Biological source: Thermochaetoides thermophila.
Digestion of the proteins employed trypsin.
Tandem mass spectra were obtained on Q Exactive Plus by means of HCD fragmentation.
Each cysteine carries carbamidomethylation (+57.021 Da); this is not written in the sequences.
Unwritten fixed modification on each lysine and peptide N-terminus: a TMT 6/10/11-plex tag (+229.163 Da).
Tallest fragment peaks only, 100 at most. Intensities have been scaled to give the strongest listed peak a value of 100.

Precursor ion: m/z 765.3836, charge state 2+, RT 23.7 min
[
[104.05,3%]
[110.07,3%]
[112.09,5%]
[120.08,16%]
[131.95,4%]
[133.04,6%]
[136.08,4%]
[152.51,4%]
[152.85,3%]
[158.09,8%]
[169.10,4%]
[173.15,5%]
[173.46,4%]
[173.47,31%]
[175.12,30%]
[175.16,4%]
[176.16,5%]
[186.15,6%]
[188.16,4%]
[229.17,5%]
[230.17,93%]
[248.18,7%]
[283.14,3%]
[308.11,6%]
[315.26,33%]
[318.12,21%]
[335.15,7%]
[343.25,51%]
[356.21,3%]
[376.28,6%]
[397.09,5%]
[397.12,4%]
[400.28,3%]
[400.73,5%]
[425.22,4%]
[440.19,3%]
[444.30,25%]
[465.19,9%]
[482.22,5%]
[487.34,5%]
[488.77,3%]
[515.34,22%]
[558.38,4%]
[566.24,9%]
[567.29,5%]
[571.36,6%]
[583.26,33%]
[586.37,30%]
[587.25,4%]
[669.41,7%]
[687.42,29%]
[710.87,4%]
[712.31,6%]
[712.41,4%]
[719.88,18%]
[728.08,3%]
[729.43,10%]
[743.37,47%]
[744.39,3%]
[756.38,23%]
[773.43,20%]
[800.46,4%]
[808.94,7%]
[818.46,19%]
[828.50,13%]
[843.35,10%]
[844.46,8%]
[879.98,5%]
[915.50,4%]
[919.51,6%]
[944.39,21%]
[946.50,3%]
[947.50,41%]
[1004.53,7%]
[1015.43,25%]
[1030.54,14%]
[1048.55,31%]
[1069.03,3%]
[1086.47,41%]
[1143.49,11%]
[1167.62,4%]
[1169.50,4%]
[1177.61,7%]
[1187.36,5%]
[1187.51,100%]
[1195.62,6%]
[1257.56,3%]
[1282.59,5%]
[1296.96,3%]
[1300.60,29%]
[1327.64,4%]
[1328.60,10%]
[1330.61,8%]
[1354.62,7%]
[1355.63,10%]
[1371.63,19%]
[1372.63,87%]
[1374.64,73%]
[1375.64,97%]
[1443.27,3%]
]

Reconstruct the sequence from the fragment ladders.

The precursor, m/z 765.3836 with charge state 2+, has neutral mass 1528.753 Da.

From a start of water plus a proton (19.018), the y ions read from the C-terminal end:
y1 175.12: +156.10 = R
y2 335.15: +160.03 = C(+57.02)
y3 482.22: +147.07 = F
y4 583.26: +101.04 = T
y5 712.31: +129.05 = E
y6 843.35: +131.04 = M
y7 944.39: +101.04 = T
y8 1015.43: +71.04 = A
y9 1086.47: +71.04 = A
y10 1187.51: +101.04 = T
Subtract the last y ion from the whole peptide (MH+): 342.25 = L/I with the terminal +229.16

b-ion series, N-terminus onward, starting at 1.007 (a proton):
b1 343.25: +342.24 = L/I with the terminal +229.16
b2 444.30: +101.05 = T
b3 515.34: +71.04 = A
b4 586.37: +71.03 = A
b5 687.42: +101.05 = T
b6 818.46: +131.04 = M
b7 947.50: +129.04 = E
b8 1048.55: +101.05 = T
b9 1195.62: +147.07 = F
Subtract the last b ion from the whole peptide (MH+, less water): 316.13 = a mass that would fit C(+57.02) + R

LTAATMETFCR, calculated mass 1528.758 Da, is the peptide that was matched. Telling L from I takes more than these masses.

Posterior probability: 0.99
Peaks accounted for: y1 +R (175.12); y2 +C (335.15); y3 +F (482.22); y4 +T (583.26); y5 +E (712.31); y6 +M (843.35); y7 +T (944.39); y8 +A (1015.43); y9 +A (1086.47); y10 +T (1187.51); b1 +L (343.25); b2 +T (444.30); b3 +A (515.34); b4 +A (586.37); b5 +T (687.42); b6 +M (818.46); b7 +E (947.50); b8 +T (1048.55); b9 +F (1195.62); y1-17 (158.09); y2-17 (318.12); y3-17 (465.19); y4-17 (566.24); y10-18 (1169.50); b5-18 (669.41); b6-18 (800.46); b8-18 (1030.54); b9-18 (1177.61); a1 (315.26); a3 (487.34); a4 (558.38); a7 (919.51); a9 (1167.62); prec-18(2+) (756.38); int FC (308.11); imm M (104.05); imm R-17 (112.09); imm F (120.08); imm C(cam) (133.04); intact tag (230.17)